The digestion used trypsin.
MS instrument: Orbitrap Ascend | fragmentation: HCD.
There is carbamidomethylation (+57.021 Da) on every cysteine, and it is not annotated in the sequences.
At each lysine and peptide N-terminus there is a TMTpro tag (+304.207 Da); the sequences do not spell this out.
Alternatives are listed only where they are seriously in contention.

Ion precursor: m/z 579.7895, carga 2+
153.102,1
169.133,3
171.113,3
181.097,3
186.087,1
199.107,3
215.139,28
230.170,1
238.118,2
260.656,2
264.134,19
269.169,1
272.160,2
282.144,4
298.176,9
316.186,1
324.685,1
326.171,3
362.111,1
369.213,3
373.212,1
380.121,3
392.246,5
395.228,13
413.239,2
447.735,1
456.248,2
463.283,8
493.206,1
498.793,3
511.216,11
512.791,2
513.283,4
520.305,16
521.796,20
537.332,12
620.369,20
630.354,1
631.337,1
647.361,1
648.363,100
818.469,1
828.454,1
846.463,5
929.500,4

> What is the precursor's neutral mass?
Mass (neutral) 1157.564 Da, computed as (m/z − 1.00728) × 2.

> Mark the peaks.
171.113 -> int. PT-CO | 181.097 -> int. PT-H2O | 186.087 -> int. GQ | 199.107 -> int. PT | 215.139 -> y2-H3PO4 | 316.186 -> y3-H3PO4 | 362.111 -> int. PTT(+79.97)-H2O | 380.121 -> int. PTT(+79.97) | 392.246 -> b1 | 413.239 -> y4-H3PO4 | 463.283 -> b2 | 493.206 -> y4-H2O | 511.216 -> y4 | 520.305 -> b3 | 620.369 -> a4 | 630.354 -> b4-H2O | 631.337 -> b4-NH3 | 648.363 -> b4 | 818.469 -> a6 | 828.454 -> b6-H2O | 846.463 -> b6 | 929.500 -> b7-H3PO4

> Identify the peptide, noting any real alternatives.
SAGQPTT(+79.97)L
ID confidence: confident
Alternatives: n/a

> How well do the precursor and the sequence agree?
m/z (calc) = 579.7900; error = -0.8 ppm.

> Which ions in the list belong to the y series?
y4.

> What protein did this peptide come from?
LIM and calponin homology domains-containing protein 1 (LIMCH1, Q9UPQ0), residues 1076 to 1083.